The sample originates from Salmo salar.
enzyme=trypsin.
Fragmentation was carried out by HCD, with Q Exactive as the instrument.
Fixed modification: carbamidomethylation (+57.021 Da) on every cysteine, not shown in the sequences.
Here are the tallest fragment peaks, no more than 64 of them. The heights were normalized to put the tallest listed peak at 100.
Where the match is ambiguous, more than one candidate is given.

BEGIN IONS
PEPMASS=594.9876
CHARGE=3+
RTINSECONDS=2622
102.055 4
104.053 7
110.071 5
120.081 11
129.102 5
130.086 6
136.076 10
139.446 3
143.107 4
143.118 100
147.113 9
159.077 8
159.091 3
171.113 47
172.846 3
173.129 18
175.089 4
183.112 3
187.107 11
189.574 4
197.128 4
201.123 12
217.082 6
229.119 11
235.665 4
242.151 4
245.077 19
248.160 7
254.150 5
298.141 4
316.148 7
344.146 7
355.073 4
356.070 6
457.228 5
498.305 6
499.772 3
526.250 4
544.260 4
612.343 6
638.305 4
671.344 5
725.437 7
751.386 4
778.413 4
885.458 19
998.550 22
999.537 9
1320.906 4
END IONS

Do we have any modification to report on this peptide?
No, none to report.

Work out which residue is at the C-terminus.
Lysine [K].

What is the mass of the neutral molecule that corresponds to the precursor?
That works out to 1781.941 Da: (m/z − 1.00728) × 3.

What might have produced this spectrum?
GLASLDEVICLNHITK, probability 99%

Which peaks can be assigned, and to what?
y1 147.113, y2 248.160, y4 498.305, y5 612.343, y6 725.437, y7 885.458, y8 998.550, y8 2+ 499.772, y11 2+ 671.344, b2 171.113, b3 242.151, y1-H2O 129.102, y1-NH3 130.086, a2 143.118, internal AS 159.077, internal SL-CO 173.129, internal SL-H2O 183.112, internal SL 201.123, internal DE-CO 217.082, internal LD 229.119, internal DE 245.077, internal SLD-H2O 298.141, internal SLD 316.148, internal DEV 344.146, internal LDEV 457.228, immonium E 102.055, immonium H 110.071

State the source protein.
Thyroxine-binding globulin (LOC106585699, A0A1S3PJY5), residues 362 to 377.